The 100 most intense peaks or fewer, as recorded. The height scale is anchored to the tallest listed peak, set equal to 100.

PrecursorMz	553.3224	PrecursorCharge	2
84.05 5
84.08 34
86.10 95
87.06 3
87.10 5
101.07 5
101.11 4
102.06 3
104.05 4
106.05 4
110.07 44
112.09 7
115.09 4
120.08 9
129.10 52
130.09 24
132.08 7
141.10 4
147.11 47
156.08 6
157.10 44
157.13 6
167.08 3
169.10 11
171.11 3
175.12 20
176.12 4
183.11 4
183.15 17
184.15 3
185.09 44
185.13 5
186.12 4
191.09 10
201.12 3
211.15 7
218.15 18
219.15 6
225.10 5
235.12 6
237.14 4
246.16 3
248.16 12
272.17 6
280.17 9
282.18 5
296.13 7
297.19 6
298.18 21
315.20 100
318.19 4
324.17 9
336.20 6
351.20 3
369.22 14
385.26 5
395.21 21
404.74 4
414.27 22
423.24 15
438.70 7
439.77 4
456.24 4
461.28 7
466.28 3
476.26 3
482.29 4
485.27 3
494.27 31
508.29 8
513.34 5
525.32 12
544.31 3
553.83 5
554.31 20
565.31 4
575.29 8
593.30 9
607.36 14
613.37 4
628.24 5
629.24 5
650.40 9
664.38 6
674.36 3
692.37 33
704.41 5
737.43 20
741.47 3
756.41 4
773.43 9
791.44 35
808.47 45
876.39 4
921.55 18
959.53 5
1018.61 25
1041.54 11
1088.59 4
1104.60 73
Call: SPIASHVVPAK [99%]
PTMs: none | Elemental formula: C50H84N14O14 | Precursor error: +1.0 ppm | Bond coverage: 10 of 10 | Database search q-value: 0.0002 | Protein match: ATP-dependent DNA helicase RecG (recG, A0ABY3YYQ1) | Taxon: Streptomyces rimosus | Observed mass: 1104.630 Da | Order not shown by the fragments: none
Ions assigned:
84.08 imm K-NH3
86.10 imm L/I
87.10 imm L/I isotope
101.11 imm K
110.07 imm H
129.10 y1-H2O
130.09 y1-NH3
141.10 int(PA-CO)
147.11 y1
157.10 a2
157.13 int(IA-CO)
167.08 b2-H2O
169.10 int(PA)
183.15 int(PI-CO)
184.15 int(PI-CO) isotope
185.09 b2
185.13 int(IA)
201.12 y2-NH3
211.15 int(PI)
218.15 y2
225.10 int(SH)
237.14 int(HV)
280.17 b3-H2O
282.18 int(PIA)
297.19 y3-H2O
298.18 b3
315.20 y3
324.17 int(SHV)
336.20 int(HVV)
351.20 b4-H2O
369.22 b4
395.21 int(ASHV)
404.74 y8^2
414.27 y4
423.24 int(SHVV)
456.24 b5
461.28 y9^2
513.34 y5
544.31 precursor-H2O^2
565.31 a6
575.29 b6-H2O
593.30 b6
650.40 y6
664.38 a7
674.36 b7-H2O
692.37 b7
737.43 y7
773.43 b8-H2O
791.44 b8
808.47 y8
921.55 y9
959.53 b10
1018.61 y10

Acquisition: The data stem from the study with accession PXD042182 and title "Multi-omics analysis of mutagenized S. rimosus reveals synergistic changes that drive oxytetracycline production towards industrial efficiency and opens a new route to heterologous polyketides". The sample was obtained from Streptomyces rimosus subsp. rimosus. Recorded for this sample: material: cells. The peptides result from digestion with trypsin. Instrument: Q Exactive HF. The peak lists were processed by MaxQuant, which moves fragments of known charge to their 1+ m/z.